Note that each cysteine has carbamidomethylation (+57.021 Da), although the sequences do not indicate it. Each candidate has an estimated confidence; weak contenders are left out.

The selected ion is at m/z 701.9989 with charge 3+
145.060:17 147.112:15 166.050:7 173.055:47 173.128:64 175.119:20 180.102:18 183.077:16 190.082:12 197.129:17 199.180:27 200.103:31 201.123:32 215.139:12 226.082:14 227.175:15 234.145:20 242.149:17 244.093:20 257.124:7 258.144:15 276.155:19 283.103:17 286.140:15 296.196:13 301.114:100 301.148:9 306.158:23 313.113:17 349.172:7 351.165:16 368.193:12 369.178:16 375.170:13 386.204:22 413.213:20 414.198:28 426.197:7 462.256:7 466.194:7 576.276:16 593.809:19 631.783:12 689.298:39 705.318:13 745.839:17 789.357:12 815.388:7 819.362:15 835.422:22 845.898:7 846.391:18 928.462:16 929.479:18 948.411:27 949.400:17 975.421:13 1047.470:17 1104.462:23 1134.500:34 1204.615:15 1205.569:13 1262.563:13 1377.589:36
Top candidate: GDQILSIN[Deamidated]GASVENEYHEK, probability 0.99
Calculated mass: 2102.9756 Da
Matched intensity: 60%
Backbone bonds with an ion: 16 of 18
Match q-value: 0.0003
From protein: Protein lin-7 homolog B (TRIADDRAFT_61629, B3SBI5)
Assigned peaks: a2 at 145.060; y1 at 147.112; b2 at 173.055; internal LS-CO at 173.128; internal IL-CO at 199.180; internal LS at 201.123; internal IL at 227.175; internal QI at 242.149; internal DQ at 244.093; y2-H2O at 258.144; y2 at 276.155; b3-H2O at 283.103; internal IN[Deamidated]G at 286.140; b3 at 301.114; a4 at 386.204; y3 at 413.213; b4 at 414.198; y7-NH3++ at 466.194; y4 at 576.276; y11++ at 631.783; y12++ at 689.298; y5 at 705.318; y13++ at 745.839; y14++ at 789.357; y6 at 819.362; y15++ at 845.898; y7 at 948.411; y8 at 1047.470; y9 at 1134.500; y11 at 1262.563; y12 at 1377.589

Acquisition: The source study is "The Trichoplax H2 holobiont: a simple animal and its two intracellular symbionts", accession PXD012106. Sample organism: Trichoplax sp. H2. The protein sample was treated with trypsin for digestion. Peptides were fragmented with HCD and the spectra were recorded on Q Exactive.